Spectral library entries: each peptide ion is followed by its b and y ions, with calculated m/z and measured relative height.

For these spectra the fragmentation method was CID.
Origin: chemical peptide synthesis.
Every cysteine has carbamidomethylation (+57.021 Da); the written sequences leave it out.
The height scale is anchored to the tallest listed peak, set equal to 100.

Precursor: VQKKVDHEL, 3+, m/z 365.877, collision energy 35
132.102,10 = y1
228.134,19 = b2
242.666,34 = b4^2
257.119,2 = y4^2
261.145,5 = y2
292.200,6 = b5^2
306.653,6 = y5^2
349.713,1 = b6^2
356.229,21 = b3
398.203,5 = y3
418.243,46 = b7^2
434.748,55 = y7^2
482.764,100 = b8^2
484.324,5 = b4
498.777,31 = y8^2
513.230,11 = y4
612.299,5 = y5
698.420,1 = b6
740.394,1 = y6

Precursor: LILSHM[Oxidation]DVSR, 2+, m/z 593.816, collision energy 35
175.119,3 = y1
227.175,15 = b2
262.151,6 = y2
312.145,1 = y5^2
340.259,4 = b3
361.219,13 = y3
380.674,21 = y6^2
424.190,22 = y7^2
427.292,4 = b4
463.244,10 = b8^2
476.246,9 = y4
480.732,100 = y8^2
506.760,4 = b9^2
537.274,52 = y9^2
564.350,10 = b5
623.282,15 = y5
711.386,4 = b6
760.341,22 = y6
826.413,15 = b7
847.373,42 = y7
925.481,7 = b8
960.457,40 = y8
1012.513,4 = b9
1073.541,4 = y9

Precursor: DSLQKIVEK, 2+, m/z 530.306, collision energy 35
203.066,3 = b2
276.155,9 = y2
316.150,4 = b3
372.734,2 = y6^2
375.224,16 = y3
429.276,28 = y7^2
444.209,16 = b4
472.792,100 = y8^2
488.308,16 = y4
572.304,3 = b5
616.403,25 = y5
685.388,12 = b6
744.461,24 = y6
784.456,15 = b7
857.545,5 = y7
913.499,14 = b8